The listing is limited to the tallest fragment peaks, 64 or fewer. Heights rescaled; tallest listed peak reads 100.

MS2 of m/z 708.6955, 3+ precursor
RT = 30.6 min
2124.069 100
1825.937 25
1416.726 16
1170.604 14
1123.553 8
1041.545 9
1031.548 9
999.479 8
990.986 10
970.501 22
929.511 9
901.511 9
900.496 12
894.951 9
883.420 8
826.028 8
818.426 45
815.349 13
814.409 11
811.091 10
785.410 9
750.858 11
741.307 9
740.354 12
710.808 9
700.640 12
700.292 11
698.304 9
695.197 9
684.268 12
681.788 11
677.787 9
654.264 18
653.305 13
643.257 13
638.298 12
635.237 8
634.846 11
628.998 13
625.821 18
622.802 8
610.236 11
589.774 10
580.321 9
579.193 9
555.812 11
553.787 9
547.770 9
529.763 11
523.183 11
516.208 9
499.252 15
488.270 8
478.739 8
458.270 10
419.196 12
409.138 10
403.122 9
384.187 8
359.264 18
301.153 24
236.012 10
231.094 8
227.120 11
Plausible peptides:
1. KGDPASPGFLAQHGDSEAVLK (90%)
Protein match: glycerophosphodiester phosphodiesterase (CCNA_03381, A0A0H3CC62); Species: Caulobacter vibrioides; Residues whose order the peaks leave open: K1-D3, P4-L10, Q12-H13, G14-A18, V19-K21
Fragment matches: 301.153 is b3; 359.264 is y3; 625.821 is y12-NH3 2+; 818.426 is y8; 883.420 is b18 2+; 970.501 is b10; 1041.545 is b11; 2124.069 is prec

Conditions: Sample: Caulobacter vibrioides NA1000. Recorded for this sample: strain: NA1000; material: whole cells. Cleavage enzyme: trypsin. Acquired on timsTOF Pro.